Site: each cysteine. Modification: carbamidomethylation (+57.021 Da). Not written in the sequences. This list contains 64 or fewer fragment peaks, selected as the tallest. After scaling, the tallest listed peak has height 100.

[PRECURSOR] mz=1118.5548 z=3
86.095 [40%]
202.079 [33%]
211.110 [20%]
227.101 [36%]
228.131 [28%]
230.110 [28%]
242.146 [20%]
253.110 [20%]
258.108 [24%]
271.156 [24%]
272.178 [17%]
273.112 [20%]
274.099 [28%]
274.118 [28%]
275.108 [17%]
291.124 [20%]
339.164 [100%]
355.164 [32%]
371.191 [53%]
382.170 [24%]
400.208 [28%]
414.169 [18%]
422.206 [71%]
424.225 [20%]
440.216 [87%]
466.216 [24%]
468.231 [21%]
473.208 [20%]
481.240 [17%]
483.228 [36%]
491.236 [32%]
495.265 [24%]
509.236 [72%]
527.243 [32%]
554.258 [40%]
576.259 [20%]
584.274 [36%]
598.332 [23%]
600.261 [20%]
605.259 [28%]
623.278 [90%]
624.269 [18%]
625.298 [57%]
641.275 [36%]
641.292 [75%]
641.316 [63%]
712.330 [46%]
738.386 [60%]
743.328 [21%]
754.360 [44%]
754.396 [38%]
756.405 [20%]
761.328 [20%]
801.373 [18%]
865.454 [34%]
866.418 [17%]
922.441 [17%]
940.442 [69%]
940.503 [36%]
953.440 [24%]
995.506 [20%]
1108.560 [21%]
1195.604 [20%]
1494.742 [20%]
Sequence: (pyro)-QVQTSGGLWTECIAQLSPEQQAAIQELLNSA
How sure: highly likely, 90%
Other contenders: none close
Calculated monoisotopic mass: 3352.6245 Da | Bonds covered: 9 of 30 | Protein: Importin-5 (IPO5, O00410) | Protein positions: 1067-1097 | Species: Homo sapiens | Observed mass: 3352.643 Da | Residues whose order the peaks leave open: Q1-V2, T10-L28, N29-A31
Peak labels:
ion	m/z
y3	291.12
b2	211.11
b3	339.16
b4	440.22
b5	527.24
b6	584.27
b7	641.29
b8	754.36
b9	940.44
y3-NH3	274.10
y9-H2O	940.50
y14-NH3	1494.74
b4-H2O	422.21
b5-H2O	509.24
b7-H2O	623.28
b7-NH3	624.27
b9-H2O	922.44
int NS	202.08
int PE	227.10
int VQ	228.13
int QT	230.11
int EQ	258.11
int CI	274.12
int IQE	371.19
imm L/I	86.10

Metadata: Sample: Homo sapiens. The sample: material: induced pluripotent stem cells; strain: 32R1-P32. Digestion was done with trypsin. Instrument for these spectra: TripleTOF 5600.